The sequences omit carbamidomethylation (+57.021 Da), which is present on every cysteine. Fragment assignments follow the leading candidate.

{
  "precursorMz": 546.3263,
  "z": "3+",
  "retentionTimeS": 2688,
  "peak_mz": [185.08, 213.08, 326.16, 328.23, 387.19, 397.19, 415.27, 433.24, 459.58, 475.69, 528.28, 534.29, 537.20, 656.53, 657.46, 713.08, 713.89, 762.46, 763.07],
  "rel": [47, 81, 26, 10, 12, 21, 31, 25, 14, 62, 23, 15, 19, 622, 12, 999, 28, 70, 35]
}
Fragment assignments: {"y7^2+": 415.27, "y11^2+": 656.53, "y12^2+ +I": 713.08, "y12^3+": 475.69, "y13^2+ +V": 762.46, "b2 +IV": 213.08, "b3 +I": 326.16, "a2": 185.08}
Possible peptides:
  IVIPNDRILEIVDK | 90%
Modifications: none; Calculated mass: 1635.9560 Da; Cleavages seen: 4 of 13; Organism: Bacillus subtilis; Neutral mass: 1635.957 Da; Peptide ends: one end was not made by the enzyme

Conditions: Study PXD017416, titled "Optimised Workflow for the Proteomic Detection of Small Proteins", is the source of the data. Derived from Bacillus subtilis subsp. subtilis str. 168. The sample: strain: 168 trp+; material: cells (intracellular proteins); extract: Lys-C digest; method: LTQ Orbitrap Elite, CID. Ions fragmented via CID. Fragment tolerance: 0.5 m/z.